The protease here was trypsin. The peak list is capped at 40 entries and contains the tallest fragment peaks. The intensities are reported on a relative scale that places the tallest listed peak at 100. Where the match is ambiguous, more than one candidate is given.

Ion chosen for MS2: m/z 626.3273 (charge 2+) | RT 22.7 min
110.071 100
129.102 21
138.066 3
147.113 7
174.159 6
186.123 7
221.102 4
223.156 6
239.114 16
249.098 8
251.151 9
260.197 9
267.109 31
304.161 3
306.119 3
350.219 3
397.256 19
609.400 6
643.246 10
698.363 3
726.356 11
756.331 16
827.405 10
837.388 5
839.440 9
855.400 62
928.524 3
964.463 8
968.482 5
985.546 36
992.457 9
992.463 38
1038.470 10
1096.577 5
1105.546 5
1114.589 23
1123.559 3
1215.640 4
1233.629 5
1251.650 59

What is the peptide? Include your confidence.
HEGGFDLVHIK [0.99]

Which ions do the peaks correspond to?
110.071 is Imm-H, 129.102 is y1-H2O, 147.113 is y1, 223.156 is int HI-CO, 239.114 is a2, 249.098 is b2-H2O, 251.151 is int HI, 260.197 is y2, 267.109 is b2, 306.119 is b3-H2O, 350.219 is int LVH, 397.256 is y3, 643.246 is b6, 756.331 is b7, 827.405 is a8, 837.388 is b8-H2O, 855.400 is b8, 928.524 is y8, 964.463 is a9, 985.546 is y9, 992.457 is b9, 1096.577 is y10-H2O, 1105.546 is b10, 1114.589 is y10, 1251.650 is parent

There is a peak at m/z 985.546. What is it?
m/z 985.546 is y9: the last 9 residues (GGFDLVHIK), charge 1+.